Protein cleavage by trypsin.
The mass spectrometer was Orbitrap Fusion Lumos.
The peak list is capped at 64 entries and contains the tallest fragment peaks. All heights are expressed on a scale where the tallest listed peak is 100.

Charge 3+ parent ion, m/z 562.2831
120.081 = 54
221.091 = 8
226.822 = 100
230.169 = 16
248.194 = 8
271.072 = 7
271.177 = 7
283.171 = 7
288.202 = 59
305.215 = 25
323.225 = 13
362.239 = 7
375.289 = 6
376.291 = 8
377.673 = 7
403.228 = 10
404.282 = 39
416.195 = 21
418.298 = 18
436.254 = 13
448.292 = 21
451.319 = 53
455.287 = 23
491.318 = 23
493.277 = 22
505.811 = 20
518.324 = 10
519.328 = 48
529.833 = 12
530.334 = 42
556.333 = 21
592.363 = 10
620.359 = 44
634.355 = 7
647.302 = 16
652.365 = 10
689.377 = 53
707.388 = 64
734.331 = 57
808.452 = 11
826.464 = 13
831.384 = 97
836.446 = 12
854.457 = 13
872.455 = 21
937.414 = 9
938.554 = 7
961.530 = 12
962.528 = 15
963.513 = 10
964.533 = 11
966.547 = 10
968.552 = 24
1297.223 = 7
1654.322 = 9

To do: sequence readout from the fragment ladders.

Precursor at m/z 562.2831 and 3+, hence neutral mass 1683.827 Da.

y series, reading in from the C-terminus, initial value water plus a proton (19.018):
y2 288.202: +269.184 = perhaps L/I + R (order unknown)
y3 403.228: +115.026 = D
y5 647.302: +244.074 = perhaps D + E, or M(+15.99) + P (order unknown)
y6 734.331: +87.029 = S
y7 831.384: +97.053 = P
From the last y ion to the whole peptide (MH+): 853.45 = residues left unassigned

Stepping through the b ions from the N-terminus, beginning from a proton (1.007):
b1 404.282: +403.275 = V with the terminal +304.21
b2 491.318: +87.036 = S
b3 620.359: +129.041 = E
b4 707.388: +87.029 = S
b5 854.457: +147.069 = F

Partial sequence: (+304.21)-VSESFPS<gap 244.074>D<gap 269.184>.

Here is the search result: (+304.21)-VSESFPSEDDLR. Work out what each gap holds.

- ED: calculated 244.070, observed 244.074
- LR: calculated 269.185, observed 269.184
Peptide mass: 1683.828 Da (calculated).

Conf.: 99%
Fragment matches: y7+ = 831.384; b4+ = 707.388; y2+ = 288.202; y6+ = 734.331; imm(F) = 120.081; b4-H2O+ = 689.377; b3+ = 620.359; b1+ = 404.282; cleaved tag = 305.215; b2+ = 491.318; y7++ = 416.195; y5+ = 647.302; b5+ = 854.457; a5+ = 826.464; b5-H2O+ = 836.446; y3+ = 403.228; a3+ = 592.363; a1+ = 376.291; y2-NH3+ = 271.177